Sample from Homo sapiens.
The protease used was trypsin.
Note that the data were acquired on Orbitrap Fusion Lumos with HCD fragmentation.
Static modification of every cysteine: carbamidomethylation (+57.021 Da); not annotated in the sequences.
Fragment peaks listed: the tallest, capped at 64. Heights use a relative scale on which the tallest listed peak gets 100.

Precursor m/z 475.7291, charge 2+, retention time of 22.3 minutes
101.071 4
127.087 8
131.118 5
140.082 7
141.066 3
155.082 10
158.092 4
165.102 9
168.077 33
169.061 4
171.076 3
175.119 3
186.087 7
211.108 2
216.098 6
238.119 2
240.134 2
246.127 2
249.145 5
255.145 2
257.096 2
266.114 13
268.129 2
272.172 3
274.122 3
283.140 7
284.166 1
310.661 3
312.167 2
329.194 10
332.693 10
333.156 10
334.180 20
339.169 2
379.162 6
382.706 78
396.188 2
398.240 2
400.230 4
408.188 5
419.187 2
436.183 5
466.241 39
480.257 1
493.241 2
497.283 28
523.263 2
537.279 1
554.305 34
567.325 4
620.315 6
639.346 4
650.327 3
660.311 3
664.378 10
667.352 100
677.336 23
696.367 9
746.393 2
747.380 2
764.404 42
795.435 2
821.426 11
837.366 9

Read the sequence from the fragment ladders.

For the precursor at m/z 475.7291 in charge state 2+, the neutral mass is 949.444 Da.

y ladder from the C-terminus, baseline water + proton = 19.018:
y1 175.119: +156.101 = R
y3 466.241: +291.122 = a gap consistent with Q + Y
y4 523.263: +57.022 = G
y5 620.315: +97.052 = P
y6 677.336: +57.021 = G
y7 837.366: +160.030 = C(+57.02)
MH+ exceeds the last y ion by 113.08, corresponding to L/I

Together the steps give LCGPG[gap 291.122]R, with each open stretch written as its mass. Mass does not tell L from I, so L stands for either.

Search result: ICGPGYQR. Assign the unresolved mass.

YQ weighs 291.122, for the gap of 291.122.
Total: 949.444 Da calculated, 949.444 Da from the precursor.

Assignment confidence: secure, 99%
Marked peaks:
- y1, 175.119
- y3, 466.241
- y4, 523.263
- y5, 620.315
- y5^2, 310.661
- y6, 677.336
- y6^2, 339.169
- y7, 837.366
- y7^2, 419.187
- b2, 274.122
- y1-17, 158.092
- y6-17, 660.311
- a2, 246.127
- imm. Q, 101.071